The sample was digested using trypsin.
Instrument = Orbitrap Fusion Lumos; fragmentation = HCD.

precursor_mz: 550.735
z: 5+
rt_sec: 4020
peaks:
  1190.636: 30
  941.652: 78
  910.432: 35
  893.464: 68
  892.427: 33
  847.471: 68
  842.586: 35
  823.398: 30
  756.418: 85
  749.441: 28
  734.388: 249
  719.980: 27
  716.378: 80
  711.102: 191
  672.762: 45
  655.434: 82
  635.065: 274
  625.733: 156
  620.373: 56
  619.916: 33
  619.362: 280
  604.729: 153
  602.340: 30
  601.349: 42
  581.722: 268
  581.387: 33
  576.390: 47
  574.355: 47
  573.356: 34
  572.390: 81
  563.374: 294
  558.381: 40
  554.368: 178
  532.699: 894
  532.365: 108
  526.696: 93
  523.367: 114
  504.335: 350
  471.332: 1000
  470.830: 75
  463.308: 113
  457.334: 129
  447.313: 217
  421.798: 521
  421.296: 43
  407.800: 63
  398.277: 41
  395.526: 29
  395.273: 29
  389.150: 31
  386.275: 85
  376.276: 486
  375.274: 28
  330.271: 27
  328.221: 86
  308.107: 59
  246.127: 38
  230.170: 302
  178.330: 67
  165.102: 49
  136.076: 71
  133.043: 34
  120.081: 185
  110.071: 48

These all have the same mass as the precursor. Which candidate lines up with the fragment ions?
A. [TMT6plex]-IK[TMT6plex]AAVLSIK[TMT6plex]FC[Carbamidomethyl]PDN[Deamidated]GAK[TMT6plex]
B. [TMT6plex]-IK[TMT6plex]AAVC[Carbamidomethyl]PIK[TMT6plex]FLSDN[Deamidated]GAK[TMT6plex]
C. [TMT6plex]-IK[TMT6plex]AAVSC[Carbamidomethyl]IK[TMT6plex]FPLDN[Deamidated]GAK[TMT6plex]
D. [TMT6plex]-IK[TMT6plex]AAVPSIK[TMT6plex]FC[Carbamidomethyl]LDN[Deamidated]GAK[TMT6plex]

D: [TMT6plex]-IK[TMT6plex]AAVPSIK[TMT6plex]FC[Carbamidomethyl]LDN[Deamidated]GAK[TMT6plex].

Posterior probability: 99%
Fragment assignments:
120.081 → imm F
133.043 → imm C(cam)
230.170 → cleaved tag
308.107 → internal FC[Carbamidomethyl]
376.276 → y1
386.275 → b3 2+
389.150 → internal C[Carbamidomethyl]LD
421.798 → b4 2+
447.313 → y2
471.332 → b5 2+
504.335 → y3
532.699 → b9 3+
554.368 → b7-H2O 2+
558.381 → internal SIK[TMT6plex]
563.374 → b7 2+
581.722 → b10 3+
601.349 → y4-H2O
602.340 → y4-NH3
619.362 → y4
619.916 → b8 2+
635.065 → b11 3+
655.434 → internal PSIK[TMT6plex]
672.762 → b12 3+
711.102 → b13 3+
716.378 → y5-H2O
734.388 → y5
749.441 → b14 3+
756.418 → y9 2+
842.586 → b4
847.471 → y6
941.652 → b5